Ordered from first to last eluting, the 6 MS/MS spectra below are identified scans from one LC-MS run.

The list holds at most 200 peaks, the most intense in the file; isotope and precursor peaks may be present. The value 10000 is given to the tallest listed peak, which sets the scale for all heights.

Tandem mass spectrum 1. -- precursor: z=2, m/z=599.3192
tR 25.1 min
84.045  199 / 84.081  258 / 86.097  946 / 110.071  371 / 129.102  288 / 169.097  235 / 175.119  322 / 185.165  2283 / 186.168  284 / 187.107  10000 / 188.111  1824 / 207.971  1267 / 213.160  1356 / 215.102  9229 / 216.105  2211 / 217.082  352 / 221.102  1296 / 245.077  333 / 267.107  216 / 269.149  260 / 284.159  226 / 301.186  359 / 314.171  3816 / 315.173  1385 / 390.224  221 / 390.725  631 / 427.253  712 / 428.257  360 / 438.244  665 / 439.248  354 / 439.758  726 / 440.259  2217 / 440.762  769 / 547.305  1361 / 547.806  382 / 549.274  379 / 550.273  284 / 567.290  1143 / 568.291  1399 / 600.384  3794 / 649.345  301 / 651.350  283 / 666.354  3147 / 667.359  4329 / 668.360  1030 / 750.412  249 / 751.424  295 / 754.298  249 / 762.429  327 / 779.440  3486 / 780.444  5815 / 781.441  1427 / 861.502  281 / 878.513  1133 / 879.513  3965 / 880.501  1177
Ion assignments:
175.119	y1 +R
666.354	y5
779.440	y6 +I
390.224	y6++
84.045	imm. E-H2O
84.081	imm. K-NH3
86.097	imm. L/I
Call: M(ox)LGTIKEYAR
Posterior probability: 90%
PTMs: oxidation on M1
Backbone bonds with an ion: 3 of 9
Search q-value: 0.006
Species: Amycolatopsis mediterranei

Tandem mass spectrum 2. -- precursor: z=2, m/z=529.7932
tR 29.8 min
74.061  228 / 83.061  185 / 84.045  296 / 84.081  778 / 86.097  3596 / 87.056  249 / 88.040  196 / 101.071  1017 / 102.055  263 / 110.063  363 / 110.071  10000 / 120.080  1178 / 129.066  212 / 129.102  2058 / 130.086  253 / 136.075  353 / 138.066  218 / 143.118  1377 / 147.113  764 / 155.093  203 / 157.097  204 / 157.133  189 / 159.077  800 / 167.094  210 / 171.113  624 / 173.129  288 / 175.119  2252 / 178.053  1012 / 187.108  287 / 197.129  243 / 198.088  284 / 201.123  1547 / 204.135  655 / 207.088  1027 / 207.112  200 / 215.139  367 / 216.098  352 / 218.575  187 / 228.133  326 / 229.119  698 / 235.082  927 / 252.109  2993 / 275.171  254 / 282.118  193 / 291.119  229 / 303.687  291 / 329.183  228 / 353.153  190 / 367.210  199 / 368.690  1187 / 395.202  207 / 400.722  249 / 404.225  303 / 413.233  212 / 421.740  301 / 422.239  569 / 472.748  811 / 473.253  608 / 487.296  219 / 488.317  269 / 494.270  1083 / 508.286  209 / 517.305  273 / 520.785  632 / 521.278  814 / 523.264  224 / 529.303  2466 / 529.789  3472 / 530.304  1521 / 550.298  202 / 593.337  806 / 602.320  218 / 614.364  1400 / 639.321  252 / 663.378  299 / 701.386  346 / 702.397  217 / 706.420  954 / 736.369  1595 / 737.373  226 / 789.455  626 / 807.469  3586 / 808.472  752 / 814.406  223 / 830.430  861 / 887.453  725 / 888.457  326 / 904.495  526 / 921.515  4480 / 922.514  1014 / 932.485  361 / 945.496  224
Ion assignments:
175.119	y1 +R
494.270	y4 +YGV
593.337	y5 +V
706.420	y6 +L
807.469	y7 +T
921.515	y8 +N
252.109	b2 +HN
353.153	b3 +T
789.455	y7-H2O
904.495	y8-NH3
235.082	b2-NH3
520.785	precursor-H2O++
521.278	precursor-NH3++
529.789	precursor++
129.102	GV-CO internal
157.097	GV internal
197.129	TL-H2O internal
198.088	NT-H2O internal
215.139	TL internal
216.098	NT internal
329.183	NTL internal
74.061	imm. T
86.097	imm. L/I
87.056	imm. N
110.071	imm. H
136.075	imm. Y
808.472	y7 iso1
922.514	y8 iso1
Call: HNTLVYGVR
Posterior probability: 99%
PTMs: none
Backbone bonds with an ion: 6 of 8
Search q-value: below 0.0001
Species: Amycolatopsis mediterranei

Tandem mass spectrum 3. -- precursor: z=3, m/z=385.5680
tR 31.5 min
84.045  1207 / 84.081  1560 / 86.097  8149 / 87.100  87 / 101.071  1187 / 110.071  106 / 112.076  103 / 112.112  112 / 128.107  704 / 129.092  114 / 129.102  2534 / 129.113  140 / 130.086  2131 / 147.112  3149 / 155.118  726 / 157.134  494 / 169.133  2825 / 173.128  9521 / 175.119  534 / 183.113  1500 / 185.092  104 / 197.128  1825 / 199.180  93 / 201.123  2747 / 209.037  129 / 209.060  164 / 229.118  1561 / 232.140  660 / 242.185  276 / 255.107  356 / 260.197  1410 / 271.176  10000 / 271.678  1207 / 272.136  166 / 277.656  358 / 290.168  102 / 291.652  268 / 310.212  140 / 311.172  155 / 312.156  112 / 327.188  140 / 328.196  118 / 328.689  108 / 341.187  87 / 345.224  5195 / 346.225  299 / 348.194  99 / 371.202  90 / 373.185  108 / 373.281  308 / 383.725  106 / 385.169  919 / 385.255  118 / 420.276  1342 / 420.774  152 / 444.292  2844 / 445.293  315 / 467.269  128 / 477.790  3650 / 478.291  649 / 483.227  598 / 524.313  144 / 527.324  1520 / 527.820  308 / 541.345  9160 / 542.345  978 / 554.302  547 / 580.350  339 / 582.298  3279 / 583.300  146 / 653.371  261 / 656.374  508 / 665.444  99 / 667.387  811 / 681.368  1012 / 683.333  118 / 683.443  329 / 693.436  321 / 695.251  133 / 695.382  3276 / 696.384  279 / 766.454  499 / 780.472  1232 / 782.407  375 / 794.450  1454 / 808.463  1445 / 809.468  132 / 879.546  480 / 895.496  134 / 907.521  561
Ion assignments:
147.112	y1 +K
260.197	y2 +I
373.281	y3 +L
683.443	y6 +PNV
420.276	y7++ +R
477.790	y8++ +D
527.324	y9++ +V
201.123	b2 +TV
782.407	b7
895.496	b8 +L
129.102	y1-H2O
130.086	y1-NH3
242.185	y2-H2O
183.113	b2-H2O
173.128	a2
311.172	PNV internal
371.202	VDR internal
467.269	RPNV internal
483.227	DRPN internal
84.081	imm. K-NH3
86.097	imm. L/I
129.113	imm. R
87.100	imm. L/I iso1
420.774	y7++ iso1
478.291	y8++ iso1
Call: TVDRPNVLIK
Posterior probability: 99%
PTMs: none
Backbone bonds with an ion: 7 of 9
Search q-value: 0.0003
Species: Amycolatopsis mediterranei
Probable co-eluting peptide: LDPVIGR/2 at m/z 385.23, with y1 175.119, b2 229.118, y2 232.140, y3 345.224, y4 444.292, y5 541.345, y6 656.374

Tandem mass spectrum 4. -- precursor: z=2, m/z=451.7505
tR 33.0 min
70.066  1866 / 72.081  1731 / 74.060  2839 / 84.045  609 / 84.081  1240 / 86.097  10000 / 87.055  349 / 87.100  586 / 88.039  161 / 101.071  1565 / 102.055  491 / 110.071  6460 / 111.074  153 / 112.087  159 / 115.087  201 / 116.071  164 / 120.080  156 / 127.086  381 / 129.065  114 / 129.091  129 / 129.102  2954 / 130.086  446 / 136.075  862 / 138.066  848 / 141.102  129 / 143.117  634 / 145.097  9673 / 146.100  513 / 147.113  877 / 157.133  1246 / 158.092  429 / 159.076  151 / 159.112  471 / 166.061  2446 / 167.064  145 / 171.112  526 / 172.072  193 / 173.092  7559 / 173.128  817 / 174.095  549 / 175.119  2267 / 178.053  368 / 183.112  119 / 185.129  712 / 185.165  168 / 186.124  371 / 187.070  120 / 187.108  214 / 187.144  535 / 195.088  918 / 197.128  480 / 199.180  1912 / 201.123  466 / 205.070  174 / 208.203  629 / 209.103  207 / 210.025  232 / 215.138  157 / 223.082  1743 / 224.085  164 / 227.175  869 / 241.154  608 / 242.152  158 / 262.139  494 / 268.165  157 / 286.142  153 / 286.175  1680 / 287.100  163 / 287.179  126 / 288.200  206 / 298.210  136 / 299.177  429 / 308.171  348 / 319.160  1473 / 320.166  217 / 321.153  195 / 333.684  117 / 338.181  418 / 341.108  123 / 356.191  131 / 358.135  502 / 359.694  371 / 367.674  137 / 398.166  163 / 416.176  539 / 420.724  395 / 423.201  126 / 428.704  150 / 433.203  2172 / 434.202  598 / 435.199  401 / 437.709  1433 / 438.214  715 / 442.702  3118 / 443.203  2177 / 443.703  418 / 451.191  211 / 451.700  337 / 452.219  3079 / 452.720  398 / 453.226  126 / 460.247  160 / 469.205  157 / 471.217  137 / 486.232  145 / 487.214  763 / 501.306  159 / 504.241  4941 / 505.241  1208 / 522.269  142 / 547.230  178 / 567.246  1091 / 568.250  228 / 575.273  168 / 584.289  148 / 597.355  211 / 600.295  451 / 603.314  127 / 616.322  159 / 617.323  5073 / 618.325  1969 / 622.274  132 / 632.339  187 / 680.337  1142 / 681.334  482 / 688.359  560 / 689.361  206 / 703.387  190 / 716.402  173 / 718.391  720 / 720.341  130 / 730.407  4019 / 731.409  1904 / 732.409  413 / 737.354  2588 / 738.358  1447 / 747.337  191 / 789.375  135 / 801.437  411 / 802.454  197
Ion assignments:
147.113	y1 +K
262.139	y2 +D
319.160	y3 +G
433.203	y4 +N
504.241	y5 +A
617.323	y6 +L
730.407	y7 +L
801.437	y8 +A
173.092	b2 +TA
286.175	b3 +L
129.102	y1-H2O
130.086	y1-NH3
416.176	y4-NH3
486.232	y5-H2O
487.214	y5-NH3
600.295	y6-NH3
268.165	b3-H2O
74.060	a1
145.097	a2
157.133	AL-CO internal
172.072	NG internal
185.129	AL internal
199.180	LL-CO internal
227.175	LL internal
287.100	NGD internal
298.210	ALL internal
356.191	LANG internal
358.135	ANGD internal
84.081	imm. K-NH3
86.097	imm. L/I
87.055	imm. N
88.039	imm. D
87.100	imm. L/I iso1
146.100	a2 iso1
174.095	b2 iso1
287.179	b3 iso1
320.166	y3 iso1
505.241	y5 iso1
618.325	y6 iso1
731.409	y7 iso1
732.409	y7 iso2
Call: TALLANGDK
Posterior probability: 99%
PTMs: none
Backbone bonds with an ion: 8 of 8
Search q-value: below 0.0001
Species: Amycolatopsis mediterranei

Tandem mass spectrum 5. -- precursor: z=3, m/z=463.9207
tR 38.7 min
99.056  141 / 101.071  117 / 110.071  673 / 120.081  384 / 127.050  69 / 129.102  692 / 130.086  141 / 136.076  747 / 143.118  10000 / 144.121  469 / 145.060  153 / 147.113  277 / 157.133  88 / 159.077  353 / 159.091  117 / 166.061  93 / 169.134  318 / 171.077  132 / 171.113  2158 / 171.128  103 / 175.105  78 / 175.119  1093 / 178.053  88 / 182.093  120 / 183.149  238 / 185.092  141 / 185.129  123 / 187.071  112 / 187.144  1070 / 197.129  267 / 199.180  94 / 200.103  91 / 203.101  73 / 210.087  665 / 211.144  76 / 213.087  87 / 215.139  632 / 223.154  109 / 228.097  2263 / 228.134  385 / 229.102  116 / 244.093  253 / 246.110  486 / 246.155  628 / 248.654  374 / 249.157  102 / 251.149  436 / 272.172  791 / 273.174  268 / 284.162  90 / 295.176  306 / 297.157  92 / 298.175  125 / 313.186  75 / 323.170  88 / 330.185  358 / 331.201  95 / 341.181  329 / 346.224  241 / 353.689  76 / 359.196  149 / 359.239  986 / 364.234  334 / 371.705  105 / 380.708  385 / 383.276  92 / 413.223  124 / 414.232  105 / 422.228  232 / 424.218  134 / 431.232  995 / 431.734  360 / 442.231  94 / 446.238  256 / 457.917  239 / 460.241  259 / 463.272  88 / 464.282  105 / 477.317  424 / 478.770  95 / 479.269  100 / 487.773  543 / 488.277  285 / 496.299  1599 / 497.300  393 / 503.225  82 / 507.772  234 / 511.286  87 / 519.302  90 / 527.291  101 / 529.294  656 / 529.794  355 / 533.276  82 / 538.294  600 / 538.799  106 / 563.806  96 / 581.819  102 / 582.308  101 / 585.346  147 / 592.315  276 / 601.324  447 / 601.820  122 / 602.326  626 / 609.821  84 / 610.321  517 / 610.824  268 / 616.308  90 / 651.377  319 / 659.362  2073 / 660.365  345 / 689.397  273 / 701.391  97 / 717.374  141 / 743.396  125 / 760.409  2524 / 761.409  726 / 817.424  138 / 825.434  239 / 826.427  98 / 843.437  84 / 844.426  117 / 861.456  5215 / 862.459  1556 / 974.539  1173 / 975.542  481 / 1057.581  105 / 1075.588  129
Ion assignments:
175.119	y1 +R
246.155	y2 +A
359.239	y3 +L
496.299	y4 +H
248.654	y4++
659.362	y5 +Y
330.185	y5++
760.409	y6 +T
380.708	y6++
861.456	y7 +T
431.232	y7++
974.539	y8 +L
487.773	y8++
1075.588	y9 +T
538.294	y9++
581.819	y10++ +S
610.321	y11++ +G
171.113	b2 +GL
228.134	b3 +G
529.294	b6 +STL
479.269	y4-NH3
371.705	y6-H2O++
844.426	y7-NH3
422.228	y7-H2O++
478.770	y8-H2O++
1057.581	y9-H2O
601.324	y11-H2O++
297.157	b4-H2O
511.286	b6-H2O
143.118	a2
457.917	precursor-H2O+++
127.050	GS-H2O internal
145.060	GS internal
157.133	LA-CO internal
185.092	TT-H2O internal
185.129	LA internal
187.144	TL-CO internal
197.129	TL-H2O internal
203.101	TT internal
215.139	TL internal
228.097	GST-H2O internal
246.110	GST internal
503.225	TTYH internal
110.071	imm. H
136.076	imm. Y
144.121	a2 iso1
229.102	GST-H2O internal iso1
249.157	y4++ iso1
431.734	y7++ iso1
488.277	y8++ iso1
497.300	y4 iso1
538.799	y9++ iso1
610.824	y11++ iso1
660.365	y5 iso1
761.409	y6 iso1
862.459	y7 iso1
975.542	y8 iso1
Call: GLGSTLTTYHLAR
Posterior probability: 99%
PTMs: none
Backbone bonds with an ion: 11 of 12
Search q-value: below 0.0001
Species: Amycolatopsis mediterranei
Probable co-eluting peptide: HLIIPDVGVNGQK/3 at m/z 463.93, with y1 147.113, b2 251.149, b3 364.234, y4 446.238, b4 477.317, y6 602.326, b6 689.397, y7 701.391

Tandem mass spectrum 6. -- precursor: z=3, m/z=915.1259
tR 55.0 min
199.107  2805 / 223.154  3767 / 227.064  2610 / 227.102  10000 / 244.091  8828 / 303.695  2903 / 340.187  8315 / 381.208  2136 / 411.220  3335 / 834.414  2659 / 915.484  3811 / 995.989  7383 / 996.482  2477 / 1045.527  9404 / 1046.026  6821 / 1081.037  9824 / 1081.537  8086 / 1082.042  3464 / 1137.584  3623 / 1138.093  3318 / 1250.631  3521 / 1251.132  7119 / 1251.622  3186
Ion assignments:
381.208	y3 +SFK
995.989	y17++
1045.527	y18++ +V
1081.037	y19++ +A
1137.584	y20++ +L
1250.631	y22++ +PE
244.091	b2 +DQ
227.064	b2-NH3
199.107	PE-CO internal
227.102	PE internal
340.187	PEL internal
411.220	PELA internal
996.482	y17++ iso1
1046.026	y18++ iso1
1081.537	y19++ iso1
1082.042	y19++ iso2
1138.093	y20++ iso1
1251.132	y22++ iso1
Call: DQPELAVANTLWADDRLPLEDSFK
Posterior probability: 90%
PTMs: none
Backbone bonds with an ion: 6 of 23
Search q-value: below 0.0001
Species: Amycolatopsis mediterranei

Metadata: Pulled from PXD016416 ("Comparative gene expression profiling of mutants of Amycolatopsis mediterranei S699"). Sample origin: Amycolatopsis mediterranei S699. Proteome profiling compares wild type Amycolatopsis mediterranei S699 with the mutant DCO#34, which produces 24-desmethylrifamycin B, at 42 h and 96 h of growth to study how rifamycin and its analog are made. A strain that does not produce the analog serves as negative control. The sample: material: cells. The peptides come from proteins digested with trypsin. MS used: Q Exactive.